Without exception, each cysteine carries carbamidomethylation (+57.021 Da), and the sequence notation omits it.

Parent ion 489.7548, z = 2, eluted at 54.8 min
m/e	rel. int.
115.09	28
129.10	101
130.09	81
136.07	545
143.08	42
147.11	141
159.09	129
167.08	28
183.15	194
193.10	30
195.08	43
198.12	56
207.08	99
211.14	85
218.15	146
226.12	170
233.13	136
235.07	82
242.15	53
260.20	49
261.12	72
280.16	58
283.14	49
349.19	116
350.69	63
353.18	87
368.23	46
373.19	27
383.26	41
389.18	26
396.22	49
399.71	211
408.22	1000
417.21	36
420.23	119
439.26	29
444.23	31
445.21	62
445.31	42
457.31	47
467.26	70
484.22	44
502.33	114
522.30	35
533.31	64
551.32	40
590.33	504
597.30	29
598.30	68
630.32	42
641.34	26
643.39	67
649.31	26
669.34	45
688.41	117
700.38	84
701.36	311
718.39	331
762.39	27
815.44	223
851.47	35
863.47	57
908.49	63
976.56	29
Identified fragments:
147.11,y1 +K
218.15,y2 +A
349.19,y3 +M
420.23,y4 +A
533.31,y5 +L
590.33,y6 +G
718.39,y7 +Q
815.44,y8 +P
408.22,y8²⁺
261.12,b2 +YP
389.18,b3 +Q
630.32,b6 +GLA
129.10,y1-H2O
130.09,y1-NH3
701.36,y7-NH3
399.71,y8-NH3²⁺
233.13,a2
198.12,int(PQ-CO)
226.12,int(PQ)
242.15,int(GLA)
283.14,int(PQG)
373.19,int(GLAM)
396.22,int(PQGL)
467.26,int(PQGLA)
598.30,int(PQGLAM)
136.07,immonium Y
Putative IDs:
1) YPQGLAMAK - 99%
Modifications: none
Chemical formula: C44H71N11O12S
Calculated monoisotopic mass: 977.5004 Da
Intensity explained: 68%
Cleavages seen: 8 of 8
Source protein: Ras-related C3 botulinum toxin substrate 1 (Rac1, P63001)
Location: 139-147
Measured neutral mass: 977.495 Da
Termini: one end was not made by the enzyme
Order taken from the database: none

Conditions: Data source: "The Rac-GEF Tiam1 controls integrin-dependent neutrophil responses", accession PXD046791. The biological material was derived from Mus musculus. Recorded for this sample: material: neutrophils; treatment: fMLP; bait GST-Rac1-G15A; extract: GST-Rac1-G15A pull-down, high-pH reversed-phase fractions. Enzyme used for proteolysis: trypsin. Note that the data were acquired on Orbitrap Fusion Lumos with HCD fragmentation.